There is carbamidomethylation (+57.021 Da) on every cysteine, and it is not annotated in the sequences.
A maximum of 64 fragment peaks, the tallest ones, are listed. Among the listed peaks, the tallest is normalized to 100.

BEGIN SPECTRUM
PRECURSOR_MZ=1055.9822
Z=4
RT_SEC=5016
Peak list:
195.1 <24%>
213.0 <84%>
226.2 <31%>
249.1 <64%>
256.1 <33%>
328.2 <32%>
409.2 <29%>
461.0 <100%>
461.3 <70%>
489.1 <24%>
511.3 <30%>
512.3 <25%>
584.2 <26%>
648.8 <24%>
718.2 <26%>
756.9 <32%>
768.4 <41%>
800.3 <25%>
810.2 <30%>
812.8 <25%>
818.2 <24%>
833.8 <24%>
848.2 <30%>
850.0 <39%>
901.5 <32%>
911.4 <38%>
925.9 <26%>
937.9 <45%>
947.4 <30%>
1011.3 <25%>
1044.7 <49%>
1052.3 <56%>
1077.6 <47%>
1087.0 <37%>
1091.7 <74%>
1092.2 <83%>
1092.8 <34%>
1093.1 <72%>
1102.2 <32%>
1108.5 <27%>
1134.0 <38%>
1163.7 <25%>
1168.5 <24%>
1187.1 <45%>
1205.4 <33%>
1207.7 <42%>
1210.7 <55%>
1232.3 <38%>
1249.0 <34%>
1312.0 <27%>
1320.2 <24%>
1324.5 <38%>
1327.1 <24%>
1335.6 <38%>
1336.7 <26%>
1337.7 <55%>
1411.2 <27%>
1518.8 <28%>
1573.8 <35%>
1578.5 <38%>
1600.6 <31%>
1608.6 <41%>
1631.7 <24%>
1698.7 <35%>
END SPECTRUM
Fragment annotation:
| m/z | ion |
|---|---|
| 249.1 | y2+ |
| 461.0 | y4+ |
| 833.8 | y14++ |
| 1312.0 | y23++ |
| 1044.7 | y27+++ |
| 489.1 | b8++ |
| 1205.4 | b10+ |
| 718.2 | b12++ |
| 800.3 | b13++ |
| 901.5 | b23+++ |
| 226.2 | a2+ |
Top candidate: RPCFSDLTLDETYVPKPFDGESFTFHADICTLPDTE, 80%
Precursor neutral mass: 4219.900 Da

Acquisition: The protein sample was treated with trypsin for digestion. Dissociation method: HCD. Fragments were measured at unit resolution, so match them within 0.5 m/z.